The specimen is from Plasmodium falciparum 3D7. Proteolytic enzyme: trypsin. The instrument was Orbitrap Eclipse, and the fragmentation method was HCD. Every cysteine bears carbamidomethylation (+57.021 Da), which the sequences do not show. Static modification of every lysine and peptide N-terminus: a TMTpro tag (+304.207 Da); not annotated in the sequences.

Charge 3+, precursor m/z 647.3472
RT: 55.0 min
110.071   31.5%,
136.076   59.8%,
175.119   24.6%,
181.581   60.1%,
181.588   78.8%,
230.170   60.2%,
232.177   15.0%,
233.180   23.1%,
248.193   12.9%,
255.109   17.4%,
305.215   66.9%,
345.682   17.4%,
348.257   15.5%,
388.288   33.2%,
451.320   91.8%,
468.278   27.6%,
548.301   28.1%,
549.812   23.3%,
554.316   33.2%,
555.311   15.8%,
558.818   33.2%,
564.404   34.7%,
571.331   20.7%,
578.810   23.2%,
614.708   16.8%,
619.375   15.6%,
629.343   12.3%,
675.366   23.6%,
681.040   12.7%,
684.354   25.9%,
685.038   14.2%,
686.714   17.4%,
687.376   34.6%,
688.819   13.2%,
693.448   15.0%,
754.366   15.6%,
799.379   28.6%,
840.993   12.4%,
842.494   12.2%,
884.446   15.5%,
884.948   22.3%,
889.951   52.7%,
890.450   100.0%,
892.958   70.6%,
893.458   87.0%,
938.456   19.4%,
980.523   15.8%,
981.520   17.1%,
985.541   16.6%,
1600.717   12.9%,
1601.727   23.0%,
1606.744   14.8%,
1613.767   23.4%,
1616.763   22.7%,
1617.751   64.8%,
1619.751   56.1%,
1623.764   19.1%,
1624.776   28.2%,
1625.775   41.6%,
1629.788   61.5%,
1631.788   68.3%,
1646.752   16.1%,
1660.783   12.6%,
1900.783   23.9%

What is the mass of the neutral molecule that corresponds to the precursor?
1939.020 Da. Working: subtract the proton mass 1.00728 from the m/z, then multiply by 3.

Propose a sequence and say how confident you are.
YSEDRYEEIK (99%)

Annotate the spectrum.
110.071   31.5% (?),
136.076   59.8% (immonium Y),
175.119   24.6% (?),
181.581   60.1% (?),
181.588   78.8% (?),
230.170   60.2% (?),
232.177   15.0% (?),
233.180   23.1% (?),
248.193   12.9% (?),
255.109   17.4% (?),
305.215   66.9% (intact tag),
345.682   17.4% (?),
348.257   15.5% (?),
388.288   33.2% (?),
451.320   91.8% (y1),
468.278   27.6% (b1),
548.301   28.1% (?),
549.812   23.3% (?),
554.316   33.2% (?),
555.311   15.8% (b2),
558.818   33.2% (?),
564.404   34.7% (y2),
571.331   20.7% (y6++),
578.810   23.2% (?),
614.708   16.8% (?),
619.375   15.6% (?),
629.343   12.3% (?),
675.366   23.6% (?),
681.040   12.7% (?),
684.354   25.9% (b3),
685.038   14.2% (?),
686.714   17.4% (?),
687.376   34.6% (?),
688.819   13.2% (b8++),
693.448   15.0% (y3),
754.366   15.6% (?),
799.379   28.6% (b4),
840.993   12.4% (?),
842.494   12.2% (?),
884.446   15.5% (?),
884.948   22.3% (?),
889.951   52.7% (?),
890.450   100.0% (?),
892.958   70.6% (?),
893.458   87.0% (?),
938.456   19.4% (b5-NH3),
980.523   15.8% (?),
981.520   17.1% (?),
985.541   16.6% (?),
1600.717   12.9% (?),
1601.727   23.0% (?),
1606.744   14.8% (?),
1613.767   23.4% (?),
1616.763   22.7% (?),
1617.751   64.8% (?),
1619.751   56.1% (?),
1623.764   19.1% (?),
1624.776   28.2% (?),
1625.775   41.6% (?),
1629.788   61.5% (?),
1631.788   68.3% (?),
1646.752   16.1% (?),
1660.783   12.6% (?),
1900.783   23.9% (?)

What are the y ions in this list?
y1, y2, y3 and y6.

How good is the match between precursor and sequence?
The deviation from the calculated m/z of 647.3467 is +0.7 ppm.

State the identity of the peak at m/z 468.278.
Ion: b1. m/z: 468.278. Corresponds to the first residue (Y), charge 1+.